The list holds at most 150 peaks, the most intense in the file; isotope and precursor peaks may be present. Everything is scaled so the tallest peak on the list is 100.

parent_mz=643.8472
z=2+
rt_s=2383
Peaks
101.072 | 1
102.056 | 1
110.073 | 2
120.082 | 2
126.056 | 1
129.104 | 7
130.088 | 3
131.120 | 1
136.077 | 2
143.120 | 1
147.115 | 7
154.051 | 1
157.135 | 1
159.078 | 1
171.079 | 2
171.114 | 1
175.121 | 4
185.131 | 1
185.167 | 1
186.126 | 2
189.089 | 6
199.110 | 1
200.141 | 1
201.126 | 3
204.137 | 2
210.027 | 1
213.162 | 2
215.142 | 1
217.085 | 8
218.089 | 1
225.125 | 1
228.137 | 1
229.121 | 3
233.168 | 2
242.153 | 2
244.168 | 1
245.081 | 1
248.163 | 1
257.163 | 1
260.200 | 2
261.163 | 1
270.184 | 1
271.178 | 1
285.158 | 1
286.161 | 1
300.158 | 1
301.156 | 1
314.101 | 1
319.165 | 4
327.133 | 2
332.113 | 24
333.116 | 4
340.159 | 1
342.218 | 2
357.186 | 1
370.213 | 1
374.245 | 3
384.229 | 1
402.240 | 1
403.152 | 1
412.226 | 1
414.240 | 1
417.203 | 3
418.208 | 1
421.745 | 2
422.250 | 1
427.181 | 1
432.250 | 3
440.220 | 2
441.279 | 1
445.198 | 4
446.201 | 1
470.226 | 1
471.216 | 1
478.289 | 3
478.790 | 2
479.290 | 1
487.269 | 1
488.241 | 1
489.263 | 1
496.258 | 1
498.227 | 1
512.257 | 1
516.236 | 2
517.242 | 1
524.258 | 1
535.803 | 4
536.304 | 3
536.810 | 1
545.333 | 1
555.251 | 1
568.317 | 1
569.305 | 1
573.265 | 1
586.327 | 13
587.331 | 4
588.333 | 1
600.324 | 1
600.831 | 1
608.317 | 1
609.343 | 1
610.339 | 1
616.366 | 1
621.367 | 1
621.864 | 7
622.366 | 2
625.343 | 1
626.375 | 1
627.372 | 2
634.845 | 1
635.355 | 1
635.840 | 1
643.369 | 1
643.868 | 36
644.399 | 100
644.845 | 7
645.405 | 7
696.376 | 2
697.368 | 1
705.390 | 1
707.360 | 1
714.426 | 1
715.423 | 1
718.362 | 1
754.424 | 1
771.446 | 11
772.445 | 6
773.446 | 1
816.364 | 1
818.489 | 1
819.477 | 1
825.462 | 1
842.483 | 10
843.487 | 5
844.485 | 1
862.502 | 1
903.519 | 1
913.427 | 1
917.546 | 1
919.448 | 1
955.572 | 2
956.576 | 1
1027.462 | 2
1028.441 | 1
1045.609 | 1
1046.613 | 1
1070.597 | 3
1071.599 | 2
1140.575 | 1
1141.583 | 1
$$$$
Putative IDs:
* SEDLAGKPDNIK: 0.90
Modifications: none; Formula: C54H91N15O21; Monoisotopic mass: 1285.6514 Da; Bond coverage: 10 of 11; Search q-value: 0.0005; Termini: one end was not made by the enzyme; Residues the ladder does not order: P8-D9
Assignments: 102.056 E immonium, 129.104 y1-H2O, 130.088 y1-NH3, 147.115 y1, 157.135 internal-LA-CO, 185.131 internal-LA, 186.126 internal-GK, 189.089 a2, 200.141 internal-NI-CO, 201.126 internal-DL-CO, 217.085 b2, 218.089 b2 isotope, 228.137 internal-NI, 229.121 internal-DL, 242.153 internal-LAG, 245.081 internal-ED, 257.163 internal-AGK, 260.200 y2, 300.158 internal-DLA, 314.101 b3-H2O, 327.133 internal-PDN, 332.113 b3, 333.116 b3 isotope, 374.245 y3, 417.203 a4, 418.208 a4 isotope, 421.745 y8++, 422.250 y8++ isotope, 440.220 internal-PDNI, 445.198 b4, 446.201 b4 isotope, 478.289 y9++, 478.790 y9++ isotope, 479.290 y9++ 2nd isotope, 488.241 a5, 498.227 b5-H2O, 516.236 b5, 517.242 b5 isotope, 535.803 y10++, 536.304 y10++ isotope, 536.810 y10++ 2nd isotope, 555.251 b6-H2O, 568.317 y5-H2O, 569.305 y5-NH3, 586.327 y5, 587.331 y5 isotope, 588.333 y5 2nd isotope, 600.324 y11++, 600.831 y11++ isotope, 714.426 y6, 754.424 y7-NH3, 771.446 y7, 772.445 y7 isotope, 773.446 y7 2nd isotope, 825.462 y8-NH3, 842.483 y8, 843.487 y8 isotope, 844.485 y8 2nd isotope, 955.572 y9, 956.576 y9 isotope, 1070.597 y10, 1071.599 y10 isotope, 1140.575 b11, 1141.583 b11 isotope

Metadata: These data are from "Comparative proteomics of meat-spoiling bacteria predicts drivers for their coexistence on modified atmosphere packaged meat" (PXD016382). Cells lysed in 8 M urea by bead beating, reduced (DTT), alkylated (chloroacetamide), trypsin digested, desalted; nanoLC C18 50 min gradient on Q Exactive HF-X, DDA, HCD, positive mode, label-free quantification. Conditions of this sample: material: bacterial cells; medium: meat simulation medium; time: exponential growth phase. Digestion protease: trypsin. The instrument was Q Exactive HF-X, and the fragmentation method was HCD.